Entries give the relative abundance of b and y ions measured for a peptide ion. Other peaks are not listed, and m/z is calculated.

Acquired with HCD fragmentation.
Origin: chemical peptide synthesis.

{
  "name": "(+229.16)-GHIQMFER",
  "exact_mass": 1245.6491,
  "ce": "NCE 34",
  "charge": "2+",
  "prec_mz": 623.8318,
  "Mz": [175.12,287.19,333.20,398.72,424.25,451.23,537.33,582.27,665.39,710.33,796.43,823.41,960.47,1072.54],
  "abundance": [100,26,81,13,81,6,47,8,40,14,13,13,12,16],
  "ion": ["y1+","b1+","b4++","b5++","b2+","y3+","b3+","y4+","b4+","y5+","b5+","y6+","y7+","b7+"]
}

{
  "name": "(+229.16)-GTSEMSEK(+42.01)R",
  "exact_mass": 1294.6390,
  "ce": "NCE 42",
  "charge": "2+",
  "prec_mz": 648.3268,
  "Mz": [175.12,287.19,345.22,388.24,475.27,561.30,604.31,692.34,735.35,822.39,951.43],
  "abundance": [86,13,100,17,14,12,69,27,36,47,39],
  "ion": ["y1+","b1+","y2+","b2+","b3+","y4+","b4+","y5+","b5+","b6+","b7+"]
}

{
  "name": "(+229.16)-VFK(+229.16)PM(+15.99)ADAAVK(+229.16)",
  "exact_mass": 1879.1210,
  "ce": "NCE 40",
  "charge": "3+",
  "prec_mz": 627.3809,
  "Mz": [329.24,376.28,417.29,465.81,475.34,476.31,539.33,546.38,617.42,632.36,667.88,703.40,732.45,752.93,776.45,803.48,833.56,1047.57],
  "abundance": [81,90,67,4,44,39,6,35,100,16,6,9,20,4,6,14,11,5],
  "ion": ["b1+","y1+","b3++","b4++","y2+","b2+","b5++","y3+","y4+","b7++","b8++","b9++","y5+","b10++","y10++","y6+","b3+","y8+"]
}